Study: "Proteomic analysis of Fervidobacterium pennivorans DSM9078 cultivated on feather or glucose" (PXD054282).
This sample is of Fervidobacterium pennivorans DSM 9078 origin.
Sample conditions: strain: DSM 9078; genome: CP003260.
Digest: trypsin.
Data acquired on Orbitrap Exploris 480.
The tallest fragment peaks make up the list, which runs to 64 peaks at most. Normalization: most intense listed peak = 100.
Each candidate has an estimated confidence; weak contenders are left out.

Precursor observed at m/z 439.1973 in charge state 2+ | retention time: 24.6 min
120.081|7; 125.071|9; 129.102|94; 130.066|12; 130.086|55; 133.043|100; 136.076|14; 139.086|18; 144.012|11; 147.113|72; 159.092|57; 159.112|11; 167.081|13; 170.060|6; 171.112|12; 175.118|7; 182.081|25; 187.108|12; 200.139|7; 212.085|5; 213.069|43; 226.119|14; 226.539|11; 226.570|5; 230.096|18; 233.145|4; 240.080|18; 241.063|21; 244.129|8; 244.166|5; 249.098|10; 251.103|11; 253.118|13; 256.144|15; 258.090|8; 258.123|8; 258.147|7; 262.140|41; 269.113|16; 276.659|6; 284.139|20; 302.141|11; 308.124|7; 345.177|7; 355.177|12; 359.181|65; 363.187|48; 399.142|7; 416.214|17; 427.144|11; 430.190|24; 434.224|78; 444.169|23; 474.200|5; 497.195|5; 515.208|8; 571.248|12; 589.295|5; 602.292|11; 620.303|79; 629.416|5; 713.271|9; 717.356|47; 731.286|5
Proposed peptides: {"C[Carbamidomethyl]PWATDK": "99%"}
PTMs: carbamidomethylation on C1
Elemental formula: C38H56N10O12S
Theoretical neutral mass: 876.3800 Da
Protein match: Oligopeptide/dipeptide ABC transporter, ATP-binding protein (Ferpe_1459, H9UDD5)
Residues: 293-299
Residues whose order the peaks leave open: none
Annotated peaks: 129.102 [y1-H2O]; 130.086 [y1-NH3]; 133.043 [a1]; 147.113 [y1]; 159.092 [immonium W]; 230.096 [a2]; 240.080 [b2-H2O]; 244.129 [y2-H2O]; 256.144 [int(PW-CO)]; 258.090 [b2]; 258.123 [int(WA)]; 262.140 [y2]; 284.139 [int(PW)]; 302.141 [y5-NH3 2+]; 345.177 [y3-H2O]; 355.177 [int(PWA)]; 359.181 [y6 2+]; 363.187 [y3]; 416.214 [y4-H2O]; 430.190 [precursor-H2O 2+]; 434.224 [y4]; 444.169 [b3]; 474.200 [int(WATD)]; 497.195 [b4-H2O]; 515.208 [b4]; 571.248 [int(PWATD)]; 602.292 [y5-H2O]; 620.303 [y5]; 713.271 [b6-H2O]; 717.356 [y6]; 731.286 [b6]